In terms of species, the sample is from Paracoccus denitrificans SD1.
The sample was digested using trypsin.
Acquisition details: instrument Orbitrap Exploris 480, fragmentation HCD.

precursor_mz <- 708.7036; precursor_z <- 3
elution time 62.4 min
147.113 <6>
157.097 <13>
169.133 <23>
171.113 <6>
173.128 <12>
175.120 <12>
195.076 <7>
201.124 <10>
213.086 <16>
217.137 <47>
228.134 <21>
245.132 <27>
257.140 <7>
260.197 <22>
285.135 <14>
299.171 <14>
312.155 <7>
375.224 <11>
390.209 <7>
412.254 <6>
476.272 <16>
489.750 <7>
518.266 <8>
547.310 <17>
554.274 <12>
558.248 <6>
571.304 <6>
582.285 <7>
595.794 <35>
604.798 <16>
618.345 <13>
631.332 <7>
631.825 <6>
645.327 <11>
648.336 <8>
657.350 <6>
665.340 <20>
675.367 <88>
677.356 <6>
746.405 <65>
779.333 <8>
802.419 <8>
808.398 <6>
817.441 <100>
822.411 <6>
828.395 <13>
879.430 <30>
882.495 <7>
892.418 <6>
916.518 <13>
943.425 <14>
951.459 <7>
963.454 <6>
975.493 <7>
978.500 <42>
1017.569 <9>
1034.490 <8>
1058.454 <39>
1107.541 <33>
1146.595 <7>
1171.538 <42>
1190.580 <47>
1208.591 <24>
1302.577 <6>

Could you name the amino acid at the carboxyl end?
K = lysine.

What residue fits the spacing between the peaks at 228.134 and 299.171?
The step is 71.037; alanine (A) has residue mass 71.037 and matches it.

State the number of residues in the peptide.
23 residues long.

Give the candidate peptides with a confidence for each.
GVAALSGHDAVETVAAGAATDLK [confident, 99%]

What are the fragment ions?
{"147.113": "y1", "260.197": "y2", "375.224": "y3", "476.272": "y4", "547.310": "y5", "618.345": "y6", "675.367": "y7", "746.405": "y8", "817.441": "y9", "1146.595": "y12", "157.097": "b2", "228.134": "b3", "299.171": "b4", "412.254": "b5", "808.398": "b9", "879.430": "b10", "978.500": "b11", "489.750": "b11^2", "1107.541": "b12", "554.274": "b12^2", "1208.591": "b13", "604.798": "b13^2", "975.493": "y21-18^2", "1190.580": "b13-18", "595.794": "b13-18^2", "645.327": "b14-18^2", "171.113": "int. VA", "173.128": "int. LS-28", "201.124": "int. LS"}
Looks chimeric with: IMIDDYFQGGTR [z=2] - y1 175.120, b2 245.132, y4 390.209, y5 518.266, y6 665.340, y7 828.395, y8 943.425, y9 1058.454, y10 1171.538, y11 1302.577